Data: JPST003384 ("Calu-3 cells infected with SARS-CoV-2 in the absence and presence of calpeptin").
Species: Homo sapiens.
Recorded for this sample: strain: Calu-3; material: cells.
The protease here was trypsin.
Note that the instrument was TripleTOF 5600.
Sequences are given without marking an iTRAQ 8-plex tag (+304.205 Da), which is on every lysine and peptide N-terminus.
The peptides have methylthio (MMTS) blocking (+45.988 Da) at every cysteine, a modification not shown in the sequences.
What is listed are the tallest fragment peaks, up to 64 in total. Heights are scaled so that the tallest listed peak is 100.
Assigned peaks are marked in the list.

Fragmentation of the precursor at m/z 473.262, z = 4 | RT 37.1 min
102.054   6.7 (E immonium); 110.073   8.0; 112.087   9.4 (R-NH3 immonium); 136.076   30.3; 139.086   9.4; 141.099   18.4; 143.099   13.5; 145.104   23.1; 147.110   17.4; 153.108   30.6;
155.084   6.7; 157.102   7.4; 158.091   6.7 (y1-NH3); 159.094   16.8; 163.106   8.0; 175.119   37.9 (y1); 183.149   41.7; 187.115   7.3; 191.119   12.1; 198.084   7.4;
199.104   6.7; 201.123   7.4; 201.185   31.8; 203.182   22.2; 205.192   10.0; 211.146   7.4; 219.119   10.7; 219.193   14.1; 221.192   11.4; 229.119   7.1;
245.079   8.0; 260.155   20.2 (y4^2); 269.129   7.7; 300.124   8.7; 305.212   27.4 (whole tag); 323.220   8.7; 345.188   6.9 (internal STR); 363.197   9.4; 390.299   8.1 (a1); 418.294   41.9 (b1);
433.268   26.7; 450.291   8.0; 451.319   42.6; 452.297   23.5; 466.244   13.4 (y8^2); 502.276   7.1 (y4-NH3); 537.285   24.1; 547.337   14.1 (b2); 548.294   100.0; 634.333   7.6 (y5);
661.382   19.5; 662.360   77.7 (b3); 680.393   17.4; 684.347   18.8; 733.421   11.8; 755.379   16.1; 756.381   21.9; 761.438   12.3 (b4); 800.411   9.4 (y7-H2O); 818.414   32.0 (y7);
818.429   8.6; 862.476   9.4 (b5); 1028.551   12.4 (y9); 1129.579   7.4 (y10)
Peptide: IEDVTPIPSDSTRR - 99%
Chemical formula: C73[13C]7H136N23[15N]O28; Matched intensity: 32%; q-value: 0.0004; Source protein: Small ribosomal subunit protein uS11 (RPS14, P62263); Location: 129-142; Taxon: Homo sapiens; Measured neutral mass: 1889.019 Da